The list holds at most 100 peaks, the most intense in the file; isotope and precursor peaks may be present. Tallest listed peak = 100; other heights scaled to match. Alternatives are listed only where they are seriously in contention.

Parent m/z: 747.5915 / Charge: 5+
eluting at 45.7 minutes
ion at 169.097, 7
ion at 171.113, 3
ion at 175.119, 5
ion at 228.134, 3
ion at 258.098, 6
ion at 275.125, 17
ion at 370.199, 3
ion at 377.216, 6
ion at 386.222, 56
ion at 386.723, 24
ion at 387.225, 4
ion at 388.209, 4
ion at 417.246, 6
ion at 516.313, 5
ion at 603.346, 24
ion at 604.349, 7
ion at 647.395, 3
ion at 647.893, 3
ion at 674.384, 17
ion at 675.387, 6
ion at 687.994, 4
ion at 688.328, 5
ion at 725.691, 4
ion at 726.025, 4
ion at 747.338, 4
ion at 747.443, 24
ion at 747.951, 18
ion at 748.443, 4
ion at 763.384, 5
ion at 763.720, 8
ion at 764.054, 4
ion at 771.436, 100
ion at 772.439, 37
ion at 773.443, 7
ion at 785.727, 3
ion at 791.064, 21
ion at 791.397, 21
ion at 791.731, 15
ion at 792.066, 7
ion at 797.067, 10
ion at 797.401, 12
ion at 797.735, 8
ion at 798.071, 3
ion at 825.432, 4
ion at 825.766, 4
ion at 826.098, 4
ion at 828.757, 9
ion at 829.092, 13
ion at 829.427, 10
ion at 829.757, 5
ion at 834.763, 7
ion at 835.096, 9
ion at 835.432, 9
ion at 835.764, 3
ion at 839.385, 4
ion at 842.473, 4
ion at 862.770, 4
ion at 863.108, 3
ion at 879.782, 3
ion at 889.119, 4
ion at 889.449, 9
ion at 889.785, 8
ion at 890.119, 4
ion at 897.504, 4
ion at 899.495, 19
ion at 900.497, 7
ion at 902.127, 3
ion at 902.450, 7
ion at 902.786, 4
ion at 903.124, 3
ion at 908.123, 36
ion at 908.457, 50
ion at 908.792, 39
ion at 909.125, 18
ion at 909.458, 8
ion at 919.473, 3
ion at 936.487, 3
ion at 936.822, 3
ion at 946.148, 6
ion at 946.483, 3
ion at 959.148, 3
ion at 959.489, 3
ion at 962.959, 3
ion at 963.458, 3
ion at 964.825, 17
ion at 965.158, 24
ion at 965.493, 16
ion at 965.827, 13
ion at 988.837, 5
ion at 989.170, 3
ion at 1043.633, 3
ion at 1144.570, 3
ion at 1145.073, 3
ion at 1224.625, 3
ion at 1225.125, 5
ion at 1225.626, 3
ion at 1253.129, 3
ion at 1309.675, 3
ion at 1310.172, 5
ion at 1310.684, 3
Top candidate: HHIFFNNTGFHNHIAHHLLTLYGLGAPASVIER
Confidence: very strong, 99%
Mods: none
Theoretical neutral mass: 3732.9178 Da
Precursor mass error: +0.9 ppm
Cleavages seen: 18 of 32
Measured neutral mass: 3732.921 Da
Residues the ladder does not order: F4-H16, I31-E32
Peaks accounted for:
internal-AP: 169.097
internal-GL: 171.113
y1: 175.119
internal-GLG: 228.134
b2: 275.125
b3-18: 370.199
y7-18^2: 377.216
y7^2: 386.222
y7^2+i: 386.723
y7^2+2i: 387.225
b3: 388.209
y3: 417.246
y4: 516.313
y5: 603.346
y5+i: 604.349
y6: 674.384
y6+i: 675.387
b17^3: 687.994
b17^3+i: 688.328
b18^3: 725.691
b18^3+i: 726.025
b19^3: 763.384
b19^3+i: 763.720
b19^3+2i: 764.054
y7: 771.436
y7+i: 772.439
y7+2i: 773.443
b20^3: 797.067
b20^3+i: 797.401
b20^3+2i: 797.735
b20^3+3i: 798.071
b21^3: 834.763
b21^3+i: 835.096
b21^3+2i: 835.432
b21^3+3i: 835.764
y8: 842.473
b22^3: 889.119
b22^3+i: 889.449
b22^3+2i: 889.785
b22^3+3i: 890.119
y9: 899.495
y9+i: 900.497
b23^3: 908.123
b23^3+i: 908.457
b23^3+2i: 908.792
b23^3+3i: 909.125
b16^2: 962.959
b16^2+i: 963.458
b25^3: 964.825
b25^3+i: 965.158
b25^3+2i: 965.493
b25^3+3i: 965.827
b19^2: 1144.570
b19^2+i: 1145.073

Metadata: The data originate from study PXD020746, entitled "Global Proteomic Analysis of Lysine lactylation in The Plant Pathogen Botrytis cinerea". Protein digestion was performed with trypsin. The fragmentation method was HCD, and the measurements were made on Q Exactive HF.